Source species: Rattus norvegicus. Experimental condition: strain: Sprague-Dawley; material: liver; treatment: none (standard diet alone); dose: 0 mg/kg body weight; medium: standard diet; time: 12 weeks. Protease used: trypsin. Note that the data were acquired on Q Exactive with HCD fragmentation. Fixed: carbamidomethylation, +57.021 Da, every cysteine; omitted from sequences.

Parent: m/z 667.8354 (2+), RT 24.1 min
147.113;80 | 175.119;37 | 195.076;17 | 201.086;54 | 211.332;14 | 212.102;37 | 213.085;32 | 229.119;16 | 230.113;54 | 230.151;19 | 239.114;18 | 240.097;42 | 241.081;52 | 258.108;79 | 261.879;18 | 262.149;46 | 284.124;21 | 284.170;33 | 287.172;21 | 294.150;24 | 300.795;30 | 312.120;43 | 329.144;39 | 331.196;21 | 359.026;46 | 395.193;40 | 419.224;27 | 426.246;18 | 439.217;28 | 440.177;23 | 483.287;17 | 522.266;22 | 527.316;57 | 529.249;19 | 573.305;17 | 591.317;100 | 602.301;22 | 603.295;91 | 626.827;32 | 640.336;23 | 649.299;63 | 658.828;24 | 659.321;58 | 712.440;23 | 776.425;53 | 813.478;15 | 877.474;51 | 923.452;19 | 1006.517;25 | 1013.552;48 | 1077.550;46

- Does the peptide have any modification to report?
  Yes. Mods: oxidation on M11.

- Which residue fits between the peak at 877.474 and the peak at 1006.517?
  That is a gap of 129.043, so it matches glutamate (E) (residue mass 129.043).

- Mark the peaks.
  147.113 -> y1 +K | 294.150 -> y2 +M[Oxidation] | 395.193 -> y3 +T | 591.317 -> y5 +PV | 776.425 -> y7 +GK | 877.474 -> y8 +T | 1006.517 -> y9 +E | 1077.550 -> y10 +A | 258.108 -> b2 +QE | 329.144 -> b3 +A | 331.196 -> y3-CH4SO | 527.316 -> y5-CH4SO | 573.305 -> y5-H2O | 813.478 -> y8-CH4SO | 1013.552 -> y10-CH4SO | 240.097 -> b2-H2O | 241.081 -> b2-NH3 | 312.120 -> b3-NH3 | 440.177 -> b4-H2O | 923.452 -> b9-NH3 | 230.113 -> a2 | 658.828 -> parent-H2O^2 | 659.321 -> parent-NH3^2 | 201.086 -> internal-EA | 287.172 -> internal-TGK

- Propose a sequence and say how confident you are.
  QEAETGKPVTM[Oxidation]K (0.99)

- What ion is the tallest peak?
  m/z: 591.317 | Ion: y5 | Description: the last 5 residues (PVTMK), charge 1+